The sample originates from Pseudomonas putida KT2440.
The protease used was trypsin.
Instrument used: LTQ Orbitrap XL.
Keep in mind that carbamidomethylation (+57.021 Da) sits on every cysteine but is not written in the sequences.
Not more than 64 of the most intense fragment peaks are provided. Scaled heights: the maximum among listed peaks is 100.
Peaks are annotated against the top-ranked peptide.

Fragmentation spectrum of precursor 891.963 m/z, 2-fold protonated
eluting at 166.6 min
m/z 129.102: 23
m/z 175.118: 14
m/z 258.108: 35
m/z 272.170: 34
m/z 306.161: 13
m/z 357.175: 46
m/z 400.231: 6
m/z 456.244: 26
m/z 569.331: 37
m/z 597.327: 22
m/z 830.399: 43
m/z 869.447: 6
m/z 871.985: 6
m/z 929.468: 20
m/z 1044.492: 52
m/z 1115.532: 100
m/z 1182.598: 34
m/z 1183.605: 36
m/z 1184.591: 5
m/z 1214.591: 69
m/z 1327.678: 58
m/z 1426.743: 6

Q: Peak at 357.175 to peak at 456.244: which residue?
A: Subtraction gives 99.069, which matches the residue mass of valine (V) (99.068).

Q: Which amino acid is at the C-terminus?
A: R, that is, arginine.

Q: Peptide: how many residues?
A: Length: 17 residues.

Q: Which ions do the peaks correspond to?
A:
- y(1), 175.118
- y(2), 272.170
- y(3), 400.231
- y(7), 830.399
- y(8), 929.468
- y(9), 1044.492
- y(10), 1115.532
- y(11), 1214.591
- y(12), 1327.678
- y(13), 1426.743
- b(3), 258.108
- b(4), 357.175
- b(5), 456.244
- b(6), 569.331

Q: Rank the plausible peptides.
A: GAEVVLVADVSDEVQPR (high)